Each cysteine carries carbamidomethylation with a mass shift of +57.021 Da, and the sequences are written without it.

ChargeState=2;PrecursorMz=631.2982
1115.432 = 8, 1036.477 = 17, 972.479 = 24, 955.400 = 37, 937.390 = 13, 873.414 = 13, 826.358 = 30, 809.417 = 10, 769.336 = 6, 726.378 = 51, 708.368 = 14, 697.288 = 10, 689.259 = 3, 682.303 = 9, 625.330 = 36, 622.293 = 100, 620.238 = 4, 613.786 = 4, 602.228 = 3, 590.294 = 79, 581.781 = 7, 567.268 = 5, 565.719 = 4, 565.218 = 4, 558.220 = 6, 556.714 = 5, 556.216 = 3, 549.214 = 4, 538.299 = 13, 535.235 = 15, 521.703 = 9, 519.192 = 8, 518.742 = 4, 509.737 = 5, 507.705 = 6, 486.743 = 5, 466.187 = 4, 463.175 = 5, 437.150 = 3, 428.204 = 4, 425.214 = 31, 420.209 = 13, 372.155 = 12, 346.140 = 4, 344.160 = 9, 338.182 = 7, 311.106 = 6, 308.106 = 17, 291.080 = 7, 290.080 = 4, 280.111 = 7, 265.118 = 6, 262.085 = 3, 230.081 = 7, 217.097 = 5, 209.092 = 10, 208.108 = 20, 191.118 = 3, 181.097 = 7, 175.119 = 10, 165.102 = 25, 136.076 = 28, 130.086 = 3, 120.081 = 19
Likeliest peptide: QPYM[Oxidation]TSISYR
Conf.: secure, 99%
PTMs: oxidation on M4
Calculated mass: 1260.5809 Da
Error: +0.8 ppm
Explained intensity: 51%
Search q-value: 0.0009
From protein: Keratin-associated protein 16-1 (KRTAP16-1, A8MUX0)
Residues: 413-422
Matched peaks: 175.12: y1, 338.18: y2, 425.21: y3, 538.30: y4, 625.33: y5, 726.38: y6, 873.41: y7, 1036.48: y8, 518.74: y8++, 567.27: y9++, 708.37: y6-H2O, 809.42: y7-CH4SO, 428.20: y7-H2O++, 972.48: y8-CH4SO, 486.74: y8-CH4SO++, 509.74: y8-H2O++, 208.11: b2-H2O, 209.09: b2-NH3, 372.16: b3-NH3, 519.19: b4-NH3, 620.24: b5-NH3, 622.29: precursor-H2O++, 311.11: int. YM[Oxidation], 136.08: imm Y

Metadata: Sample organism: Homo sapiens. Digestion of the proteins employed trypsin. These spectra were measured on Orbitrap Fusion Lumos.